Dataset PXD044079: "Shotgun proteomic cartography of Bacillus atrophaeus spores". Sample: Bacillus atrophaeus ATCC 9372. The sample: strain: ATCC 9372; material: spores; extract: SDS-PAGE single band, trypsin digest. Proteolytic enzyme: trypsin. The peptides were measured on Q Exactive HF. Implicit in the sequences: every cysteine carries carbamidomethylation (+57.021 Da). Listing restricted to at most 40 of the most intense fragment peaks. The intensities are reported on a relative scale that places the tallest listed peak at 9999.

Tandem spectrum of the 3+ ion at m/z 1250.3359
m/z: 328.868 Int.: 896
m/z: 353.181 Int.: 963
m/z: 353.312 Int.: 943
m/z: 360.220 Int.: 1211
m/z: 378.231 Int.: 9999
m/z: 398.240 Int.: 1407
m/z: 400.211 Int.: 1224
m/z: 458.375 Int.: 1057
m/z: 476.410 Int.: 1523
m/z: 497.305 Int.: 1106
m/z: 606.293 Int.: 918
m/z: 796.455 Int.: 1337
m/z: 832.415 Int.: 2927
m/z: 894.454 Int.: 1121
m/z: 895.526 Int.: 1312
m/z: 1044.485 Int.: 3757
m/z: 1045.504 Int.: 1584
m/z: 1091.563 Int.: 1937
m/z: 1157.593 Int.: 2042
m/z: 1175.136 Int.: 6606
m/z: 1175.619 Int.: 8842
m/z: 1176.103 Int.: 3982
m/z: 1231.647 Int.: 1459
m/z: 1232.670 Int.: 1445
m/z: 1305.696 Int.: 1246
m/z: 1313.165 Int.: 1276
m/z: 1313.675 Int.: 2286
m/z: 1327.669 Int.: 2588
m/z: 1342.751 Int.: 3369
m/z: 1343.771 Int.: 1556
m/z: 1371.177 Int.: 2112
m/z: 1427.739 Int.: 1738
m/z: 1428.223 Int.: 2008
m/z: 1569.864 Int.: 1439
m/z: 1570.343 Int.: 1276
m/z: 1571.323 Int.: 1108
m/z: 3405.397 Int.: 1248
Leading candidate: unknown